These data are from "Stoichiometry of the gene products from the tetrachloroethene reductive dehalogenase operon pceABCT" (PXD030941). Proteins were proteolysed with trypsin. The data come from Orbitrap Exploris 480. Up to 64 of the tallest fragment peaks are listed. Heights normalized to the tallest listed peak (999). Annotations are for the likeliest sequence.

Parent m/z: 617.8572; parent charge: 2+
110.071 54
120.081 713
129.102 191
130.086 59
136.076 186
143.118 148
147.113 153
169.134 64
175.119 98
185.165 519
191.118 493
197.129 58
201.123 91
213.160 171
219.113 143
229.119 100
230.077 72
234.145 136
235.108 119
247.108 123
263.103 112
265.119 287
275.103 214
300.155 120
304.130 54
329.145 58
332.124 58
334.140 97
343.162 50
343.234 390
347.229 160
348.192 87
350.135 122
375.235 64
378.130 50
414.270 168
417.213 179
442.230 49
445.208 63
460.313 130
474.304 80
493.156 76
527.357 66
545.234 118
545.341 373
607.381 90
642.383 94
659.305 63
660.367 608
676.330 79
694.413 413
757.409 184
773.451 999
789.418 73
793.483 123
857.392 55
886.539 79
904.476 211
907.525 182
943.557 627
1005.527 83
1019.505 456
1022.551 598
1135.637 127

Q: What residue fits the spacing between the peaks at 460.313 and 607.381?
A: Peak-to-peak difference 147.068; matches phenylalanine (F), residue mass 147.068.

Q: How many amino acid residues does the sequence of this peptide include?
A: A total of 11 residues.

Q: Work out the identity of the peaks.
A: 147.11: y1, 234.15: y2, 347.23: y3, 460.31: y4, 607.38: y5, 694.41: y6, 793.48: y7, 907.53: y8, 1022.55: y9, 1135.64: y10, 213.16: b2, 442.23: b4, 129.10: y1-H2O, 130.09: y1-NH3, 1005.53: y9-NH3, 185.17: a2, 329.15: int(DNV), 343.16: int(LDN), 348.19: int(SFI), 120.08: imm. F

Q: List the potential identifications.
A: VLDNVSFILSK
Posterior probability: 99%
Probably co-isolated: EYGIIDAVISR, charge 2, m/z 618.34; its peaks: 175.12: y1, 350.14: b3, 375.24: y3, 474.30: y4, 545.34: y5, 660.37: y6, 773.45: y7, 886.54: y8, 943.56: y9